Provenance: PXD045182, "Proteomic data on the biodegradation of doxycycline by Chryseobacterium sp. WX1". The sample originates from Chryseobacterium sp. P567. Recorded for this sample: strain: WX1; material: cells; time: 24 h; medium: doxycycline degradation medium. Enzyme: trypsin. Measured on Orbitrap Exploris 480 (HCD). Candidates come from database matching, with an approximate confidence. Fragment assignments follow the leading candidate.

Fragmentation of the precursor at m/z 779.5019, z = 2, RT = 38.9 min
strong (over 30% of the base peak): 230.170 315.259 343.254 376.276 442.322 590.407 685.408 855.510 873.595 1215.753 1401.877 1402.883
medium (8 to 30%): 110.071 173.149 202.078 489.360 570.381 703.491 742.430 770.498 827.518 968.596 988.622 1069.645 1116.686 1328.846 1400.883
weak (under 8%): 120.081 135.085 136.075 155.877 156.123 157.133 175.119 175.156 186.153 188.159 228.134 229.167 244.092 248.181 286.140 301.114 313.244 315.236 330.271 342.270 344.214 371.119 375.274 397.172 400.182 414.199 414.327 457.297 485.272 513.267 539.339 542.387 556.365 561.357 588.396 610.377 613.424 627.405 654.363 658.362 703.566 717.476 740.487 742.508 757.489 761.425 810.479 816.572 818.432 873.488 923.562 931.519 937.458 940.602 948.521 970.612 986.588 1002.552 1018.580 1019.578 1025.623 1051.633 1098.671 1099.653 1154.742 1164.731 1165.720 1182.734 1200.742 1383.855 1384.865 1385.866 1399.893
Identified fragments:
376.276,y1
489.360,y2
590.407,y3
703.491,y4
816.572,y5
873.595,y6
988.622,y7
1116.686,y8
1215.753,y9
343.254,b1
442.322,b2
570.381,b3
685.408,b4
742.430,b5
855.510,b6
968.596,b7
1069.645,b8
1182.734,b9
970.612,y7-H2O
1098.671,y8-H2O
1099.653,y8-NH3
1051.633,b8-H2O
315.259,a1
414.327,a2
542.387,a3
827.518,a6
940.602,a7
770.498,parent-H2O 2+
228.134,internal VQ
244.092,internal QN(+0.98)
286.140,internal N(+0.98)GL
301.114,internal QN(+0.98)G
400.182,internal VQN(+0.98)G
414.199,internal QN(+0.98)GL
230.170,tag ion
Possible sequences:
1) (+229.16)-IVQN(+0.98)GLITLK(+229.16), 99%
PTMs: a TMT 6/10/11-plex tag on the N-terminus, deamidation on N4 and a TMT 6/10/11-plex tag on K10 | Monoisotopic mass: 1556.9907 Da | Backbone bonds with an ion: 9 of 9 | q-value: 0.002 | Neutral mass: 1556.989 Da | Order taken from the database: none